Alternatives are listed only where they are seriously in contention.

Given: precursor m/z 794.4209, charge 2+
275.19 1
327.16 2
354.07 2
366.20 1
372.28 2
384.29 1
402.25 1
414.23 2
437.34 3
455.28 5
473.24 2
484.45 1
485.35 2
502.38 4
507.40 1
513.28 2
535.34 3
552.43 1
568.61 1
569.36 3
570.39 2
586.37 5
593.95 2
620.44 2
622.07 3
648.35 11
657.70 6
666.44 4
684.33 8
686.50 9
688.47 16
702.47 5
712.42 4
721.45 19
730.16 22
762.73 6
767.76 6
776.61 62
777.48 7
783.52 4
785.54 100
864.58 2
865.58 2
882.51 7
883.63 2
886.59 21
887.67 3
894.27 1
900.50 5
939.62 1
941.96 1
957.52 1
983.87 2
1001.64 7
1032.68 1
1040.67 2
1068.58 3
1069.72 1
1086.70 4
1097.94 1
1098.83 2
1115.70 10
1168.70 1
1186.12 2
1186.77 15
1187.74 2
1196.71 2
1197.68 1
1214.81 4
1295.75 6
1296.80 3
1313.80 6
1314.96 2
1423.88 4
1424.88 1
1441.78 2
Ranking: {"ESGKANDVVGEQVKK": "high, 99%"}
Molecular formula: C66H114N20O25 | Monoisotopic mass: 1586.8264 Da | Precursor error: +0.5 ppm | Intensity explained: 59% | Cleavages seen: 10 of 14 | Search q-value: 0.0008 | From protein: Triosephosphate isomerase (tpiA, A6QF83) | Organism: Staphylococcus aureus | Stretches of unproven order: G3-K4, Q12-V13
Explained peaks:
455.28: b5-18
473.24: b5
485.35: y4-17
502.38: y4
569.36: b6-18
684.33: b7-18
686.50: y13^2+
688.47: y6
702.47: b7
730.16: y14^2+
783.52: b8-18
785.54: precursor-18^2+
882.51: b9-18
883.63: b9-18 isotope
886.59: y8
887.67: y8 isotope
900.50: b9
957.52: b10
1001.64: y9
1068.58: b11-18
1069.72: b11-18 isotope
1086.70: b11
1115.70: y10
1186.77: y11
1187.74: y11 isotope
1196.71: b12-18
1295.75: b13-18
1313.80: b13
1423.88: b14-18

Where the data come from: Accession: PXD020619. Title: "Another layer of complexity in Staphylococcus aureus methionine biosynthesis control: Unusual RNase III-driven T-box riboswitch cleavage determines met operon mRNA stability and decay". Taxonomy: Staphylococcus aureus subsp. aureus str. Newman. The sample: strain: Newman; material: cells; medium: chemically defined medium without methionine; treatment: methionine addition after methionine deprivation; dose: 10 mM methionine. The protein sample was treated with trypsin for digestion. Fragment masses are of low resolution, good to about 0.5 m/z.